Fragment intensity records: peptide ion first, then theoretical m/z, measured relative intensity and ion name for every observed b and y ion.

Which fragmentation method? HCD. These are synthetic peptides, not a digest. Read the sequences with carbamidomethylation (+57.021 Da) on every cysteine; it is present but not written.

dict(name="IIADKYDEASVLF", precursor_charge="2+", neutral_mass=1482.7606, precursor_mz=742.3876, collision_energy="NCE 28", masses=[279.1703, 1205.6049, 1106.5364, 227.1754, 553.7719, 166.0863, 1257.5997, 1019.5044, 510.2558, 948.4673, 819.4247, 603.3060, 298.2125, 541.3344, 704.3978, 1318.6890, 413.2395, 378.2387, 465.2708, 474.7373, 659.8481, 1071.5356, 1186.5626, 1370.6838], heights=[100, 59, 37, 30, 23, 20, 16, 13, 8, 8, 6, 5, 4, 4, 4, 4, 3, 2, 2, 2, 2, 2, 2, 1], assignment=["y2", "b11", "b10", "b2", "b10^2+", "y1", "y11", "b9", "b9^2+", "b8", "b7", "b11^2+", "b3", "b5", "b6", "b12", "b4", "y3", "y4", "b8^2+", "b12^2+", "y9", "y10", "y12"])

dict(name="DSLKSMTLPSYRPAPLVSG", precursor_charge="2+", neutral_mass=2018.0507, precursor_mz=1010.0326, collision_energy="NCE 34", masses=[1143.6157, 1357.7474, 1256.6997, 531.2773, 203.0663, 472.2766, 444.2453, 1046.5629, 1488.7880, 1575.8199, 640.3665, 316.1503, 662.3178, 796.4676, 763.3655, 876.4495, 959.5309, 163.0713, 262.1397, 852.4611, 879.4664], heights=[100, 19, 18, 17, 8, 7, 6, 6, 6, 6, 5, 4, 4, 4, 3, 3, 3, 2, 2, 2, 1], assignment=["y11", "y13", "y12", "b5", "b2", "y5", "b4", "y10", "y14", "y15", "y7", "b3", "b6", "y8", "b7", "b8", "y9", "y2", "y3", "y16^2+", "b16^2+"])

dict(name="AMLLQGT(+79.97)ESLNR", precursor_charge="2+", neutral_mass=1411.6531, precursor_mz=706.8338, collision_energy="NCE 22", masses=[605.7950, 316.1689, 856.3560, 429.2530, 549.2530, 1097.4987, 984.4146, 557.3116, 489.2780, 289.1619, 203.0849, 175.1190, 402.2459, 492.7109, 671.3152, 924.3896, 614.3331, 618.3206, 1210.5828], heights=[100, 91, 80, 65, 59, 56, 39, 38, 31, 27, 25, 19, 18, 18, 15, 14, 11, 11, 11], assignment=["y10^2+", "b3", "y7", "b4", "y9^2+", "y9", "y8", "b5", "y4", "y2", "b2", "y1", "y3", "y8^2+", "y11^2+", "b8", "b6", "y5", "y10"])

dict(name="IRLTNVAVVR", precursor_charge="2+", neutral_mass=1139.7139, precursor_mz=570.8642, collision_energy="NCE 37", masses=[175.1190, 871.5359, 768.4727, 867.5411, 758.4519, 697.4355, 657.4042, 598.3671, 270.1924, 966.6095, 444.2929, 543.3613, 349.2214, 514.3222, 274.1874, 373.2558, 384.7400, 299.6872, 484.3242], heights=[100, 74, 46, 37, 36, 21, 20, 19, 16, 15, 13, 11, 10, 9, 7, 5, 4, 2, 2], assignment=["y1", "y8", "b7", "b8", "y7", "b6", "y6", "b5", "b2", "b9", "y4", "y5", "b6^2+", "y9^2+", "y2", "y3", "b7^2+", "b5^2+", "b4"])

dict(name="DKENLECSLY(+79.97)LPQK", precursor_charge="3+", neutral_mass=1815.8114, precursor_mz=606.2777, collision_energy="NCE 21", masses=[728.3379, 729.3414, 544.7460, 928.4540, 841.4219, 545.2477, 365.1743, 976.4041, 464.7306, 609.2672, 372.2242, 485.3082, 421.2146, 666.7625, 889.3720, 445.1896, 1088.4846, 488.7057, 1089.4882, 487.2147, 147.1128, 244.1292, 665.8093, 787.3521], heights=[100, 52, 46, 42, 30, 22, 20, 20, 19, 18, 17, 16, 15, 14, 14, 12, 12, 11, 10, 7, 6, 3, 3, 2], assignment=["y5", "b6", "y8^2+", "y7", "y6", "b9^2+", "b6^2+", "b8", "y7^2+", "y9^2+", "y3", "y4", "y6^2+", "b10^2+", "b7", "b7^2+", "y8", "b8^2+", "b9", "b4", "y1", "b2", "y10^2+", "y12^2+"])

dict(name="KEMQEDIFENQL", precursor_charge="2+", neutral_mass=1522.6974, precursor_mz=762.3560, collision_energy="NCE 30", masses=[874.3975, 1021.4659, 1150.5085, 761.3134, 260.1605, 696.8087, 374.2034, 646.2865, 1264.5514, 389.1853, 517.2439, 132.1019, 650.3144, 258.1448, 632.7794, 511.2366, 575.7579, 381.1603, 437.7024, 503.2460, 1392.6100], heights=[100, 58, 46, 43, 23, 22, 19, 18, 16, 11, 9, 8, 7, 6, 6, 5, 4, 3, 3, 3, 2], assignment=["b7", "b8", "b9", "b6", "y2", "b11^2+", "y3", "b5", "b10", "b3", "b4", "y1", "y5", "b2", "b10^2+", "b8^2+", "b9^2+", "b6^2+", "b7^2+", "y4", "b11"])

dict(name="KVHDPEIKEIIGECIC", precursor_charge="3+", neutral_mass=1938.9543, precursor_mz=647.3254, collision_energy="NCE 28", masses=[179.0485, 824.9218, 292.1326, 480.2565, 744.9065, 651.8745, 881.4638, 595.3324, 819.4359, 365.2296, 452.1632, 538.7904, 680.3852, 706.3519, 751.3113, 1189.6576, 1302.7416, 228.1707, 474.2691, 947.5309, 1076.5735], heights=[100, 30, 20, 20, 16, 14, 11, 10, 7, 6, 6, 5, 3, 3, 2, 2, 2, 1, 1, 1, 1], assignment=["y1", "b14^2+", "y2", "b4", "b13^2+", "b11^2+", "b15^2+", "b10^2+", "b7", "b3", "y3", "b9^2+", "b12^2+", "b6", "y6", "b10", "b11", "b2", "b8^2+", "b8", "b9"])